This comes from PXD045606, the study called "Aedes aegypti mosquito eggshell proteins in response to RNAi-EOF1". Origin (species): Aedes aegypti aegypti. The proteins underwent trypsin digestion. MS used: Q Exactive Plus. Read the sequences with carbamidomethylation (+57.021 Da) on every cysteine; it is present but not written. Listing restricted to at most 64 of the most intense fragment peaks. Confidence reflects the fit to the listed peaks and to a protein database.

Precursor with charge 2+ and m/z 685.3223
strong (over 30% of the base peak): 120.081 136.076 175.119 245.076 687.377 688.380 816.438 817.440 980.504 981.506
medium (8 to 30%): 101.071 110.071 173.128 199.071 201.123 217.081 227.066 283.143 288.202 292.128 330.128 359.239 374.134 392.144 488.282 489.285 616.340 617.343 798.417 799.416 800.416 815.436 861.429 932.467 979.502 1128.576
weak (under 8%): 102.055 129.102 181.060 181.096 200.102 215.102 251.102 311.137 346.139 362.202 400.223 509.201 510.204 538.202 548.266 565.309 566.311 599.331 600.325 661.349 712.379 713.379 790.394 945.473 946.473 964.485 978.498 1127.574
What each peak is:
- y1, 175.119
- y2, 288.202
- y3, 359.239
- y4, 488.282
- y5, 616.340
- y6, 687.377
- y7, 815.436
- y8, 978.498
- b2, 245.076
- b3, 392.144
- b2-H2O, 227.066
- b3-H2O, 374.134
- a1, 102.055
- a2, 217.081
- internal QA, 200.102
- internal FY-CO, 283.143
- internal YQ, 292.128
- internal FY, 311.137
- imm(Q), 101.071
- imm(F), 120.081
- imm(Y), 136.076
Hits:
* EDFYQAQEALR (confidence 99%)
Modifications: none
Chemical formula: C60H88N16O21
Error: -0.7 ppm
Explained intensity: 46%
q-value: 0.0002
Neutral mass: 1368.630 Da